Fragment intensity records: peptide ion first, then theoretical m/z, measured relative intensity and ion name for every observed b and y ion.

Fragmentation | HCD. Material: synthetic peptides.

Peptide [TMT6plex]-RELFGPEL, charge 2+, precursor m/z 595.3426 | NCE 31
132.102;4% [y1] | 358.197;22% [y3] | 386.271;9% [b1] | 388.237;9% [b4++] | 415.219;10% [y4] |
416.748;23% [b5++] | 465.274;31% [b6++] | 515.314;8% [b2] | 529.795;100% [b7++] | 562.287;5% [y5] |
628.398;7% [b3] | 775.466;16% [b4] | 832.488;27% [b5] | 1058.583;9% [b7]

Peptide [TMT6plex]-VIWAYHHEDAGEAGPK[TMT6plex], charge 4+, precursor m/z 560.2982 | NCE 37
237.168;100% [y2++] | 265.679;16% [y3++] | 329.239;11% [b1] | 376.276;96% [y1] | 442.323;15% [b2] |
460.901;15% [b9+++] | 473.328;85% [y2] | 484.580;5% [b10+++] | 500.284;8% [b6++] | 503.588;11% [b11+++] |
530.350;47% [y3] | 537.597;2% [y13+++] | 546.602;3% [b12+++] | 568.814;16% [b7++] | 601.387;14% [y4] |
628.402;12% [b3] | 633.335;26% [b8++] | 690.849;51% [b9++] | 699.439;22% [b4] | 726.367;25% [b10++] |
754.878;54% [b11++] | 805.892;14% [y13++] | 819.399;44% [b12++] | 854.918;5% [b13++] | 862.502;28% [b5] |
883.428;4% [b14++] | 999.561;22% [b6]

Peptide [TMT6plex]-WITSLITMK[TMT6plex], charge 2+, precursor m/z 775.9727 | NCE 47
376.276;38% [y1] | 416.250;100% [b1] | 507.316;21% [y2] | 529.334;32% [b2] | 608.364;23% [y3] |
630.381;20% [b3] | 717.413;25% [b4] | 721.448;9% [y4] | 830.497;9% [b5] | 834.532;2% [y5] |
921.564;3% [y6] | 943.581;3% [b6] | 1022.612;2% [y7]

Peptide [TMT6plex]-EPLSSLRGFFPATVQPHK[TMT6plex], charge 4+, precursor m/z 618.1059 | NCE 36
257.171;38% [y2++] | 305.697;45% [y3++] | 359.213;20% [b1] | 376.276;57% [y1] | 456.266;2% [b2] |
505.303;2% [y7++] | 506.803;4% [b7++] | 513.335;40% [y2] | 535.314;2% [b8++] | 553.830;2% [y8++] |
569.350;3% [b3] | 608.848;15% [b9++] | 610.387;100% [y3] | 656.382;2% [b4] | 682.382;67% [b10++] |
704.404;2% [y17+++] | 730.909;5% [b11++] | 738.446;4% [y4] | 743.414;3% [b5] | 766.427;48% [b12++] |
807.459;3% [y12++] | 816.951;76% [b13++] | 837.514;2% [y5] | 856.498;1% [b6] | 866.485;29% [b14++] |
930.514;21% [b15++] | 1363.757;2% [b10] | 1632.895;1% [b13]

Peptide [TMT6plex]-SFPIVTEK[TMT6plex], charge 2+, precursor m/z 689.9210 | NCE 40
317.202;100% [b1] | 376.276;77% [y1] | 464.271;75% [b2] | 505.318;21% [y2] | 561.323;11% [b3] |
606.366;47% [y3] | 674.407;36% [b4] | 705.434;34% [y4] | 773.476;17% [b5] | 818.518;10% [y5] |
874.524;8% [b6] | 915.571;46% [y6] | 1062.640;5% [y7]

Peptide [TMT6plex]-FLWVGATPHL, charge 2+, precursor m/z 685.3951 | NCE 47
132.102;1% [y1] | 269.161;60% [y2] | 366.214;11% [y3] | 377.239;82% [b1] | 490.323;100% [b2] |
775.470;20% [b4] | 832.492;36% [b5] | 903.529;9% [b6] | 1004.577;1% [b7]

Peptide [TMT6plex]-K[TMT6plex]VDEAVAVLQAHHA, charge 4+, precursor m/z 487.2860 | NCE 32
227.114;15% [y2] | 282.138;1% [y5++] | 294.218;2% [b1++] | 338.680;5% [y6++] | 364.173;10% [y3] |
401.265;11% [b3++] | 435.210;11% [y4] | 465.787;22% [b4++] | 501.305;69% [b5++] | 550.839;65% [b6++] |
563.268;12% [y5] | 586.358;100% [b7++] | 635.892;21% [b8++] | 676.353;14% [y6] | 775.421;3% [y7] |
846.458;3% [y8]

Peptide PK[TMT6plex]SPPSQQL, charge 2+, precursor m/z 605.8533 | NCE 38
132.102;7% [y1] | 260.160;17% [y2] | 320.205;20% [b4++] | 368.731;11% [b5++] | 412.247;15% [b6++] |
455.318;63% [b2] | 476.277;43% [b7++] | 540.306;23% [b8++] | 542.350;100% [b3] | 572.304;8% [y5] |
669.357;35% [y6] | 823.488;17% [b6] | 951.546;31% [b7]

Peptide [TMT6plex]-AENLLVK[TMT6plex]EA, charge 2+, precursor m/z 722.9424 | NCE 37
301.207;70% [b1] | 430.250;78% [b2] | 544.293;74% [b3] | 576.355;98% [y3] | 613.897;79% [b7++] |
657.377;93% [b4] | 675.424;67% [y4] | 678.419;75% [b8++] | 770.461;100% [b5] | 788.508;41% [y5] |
869.529;62% [b6] | 901.592;15% [y6] | 1015.635;21% [y7] | 1144.677;19% [y8]

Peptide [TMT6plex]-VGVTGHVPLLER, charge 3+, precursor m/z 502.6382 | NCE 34
175.119;8% [y1] | 314.195;10% [y5++] | 329.239;1% [b1] | 386.260;2% [b2] | 390.732;75% [b6++] |
417.246;4% [y3] | 432.259;1% [y7++] | 440.266;9% [b7++] | 485.328;4% [b3] | 530.330;4% [y4] |
586.376;6% [b4] | 627.382;100% [y5] | 643.398;54% [b5] | 726.451;8% [y6] | 780.457;10% [b6] |
879.525;2% [b7]

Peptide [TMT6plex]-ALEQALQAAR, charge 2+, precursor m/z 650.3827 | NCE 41
175.119;89% [y1] | 246.156;11% [y2] | 301.207;71% [b1] | 317.193;12% [y3] | 414.291;37% [b2] |
445.252;10% [y4] | 543.334;61% [b3] | 558.336;8% [y5] | 629.373;13% [y6] | 671.393;82% [b4] |
742.430;100% [b5] | 757.432;31% [y7] | 855.514;31% [b6] | 886.474;17% [y8] | 983.572;12% [b7] |
999.558;20% [y9] | 1054.609;4% [b8]

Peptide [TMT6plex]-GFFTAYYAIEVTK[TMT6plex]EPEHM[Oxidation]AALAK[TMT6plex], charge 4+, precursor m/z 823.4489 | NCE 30
287.192;2% [b1] | 376.276;39% [y1] | 434.260;3% [b2] | 447.313;76% [y2] | 493.786;32% [y7++] |
560.397;63% [y3] | 581.328;7% [b3] | 600.674;6% [y12+++] | 606.834;41% [y9++] | 631.434;60% [y4] |
633.697;10% [y13+++] | 671.355;6% [y10++] | 676.711;8% [y14+++] | 682.376;14% [b4] | 702.471;77% [y5] |
714.406;11% [y15+++] | 738.085;6% [y16+++] | 753.413;68% [b5] | 792.440;20% [y17+++] | 814.763;52% [b17+++] |
849.507;24% [y6] | 849.984;28% [y11++] | 863.775;41% [b18+++] | 887.454;26% [b19+++] | 900.508;62% [y12++] |
911.133;37% [b20+++] | 916.477;100% [b6] | 948.828;14% [b21+++] | 950.042;44% [y13++] | 972.507;8% [b22+++] |
975.542;24% [b13++] | 986.565;7% [y7] | 1014.564;59% [y14++] | 1040.064;86% [b14++] | 1071.106;25% [y15++] |
1079.540;33% [b7] | 1106.624;22% [y16++] | 1150.577;68% [b8] | 1153.111;47% [b16++] | 1188.156;6% [y17++] |
1212.661;15% [y9] | 1221.641;10% [b17++] | 1263.661;14% [b9] | 1341.703;5% [y10] | 1392.704;14% [b10] |
1491.772;6% [b11]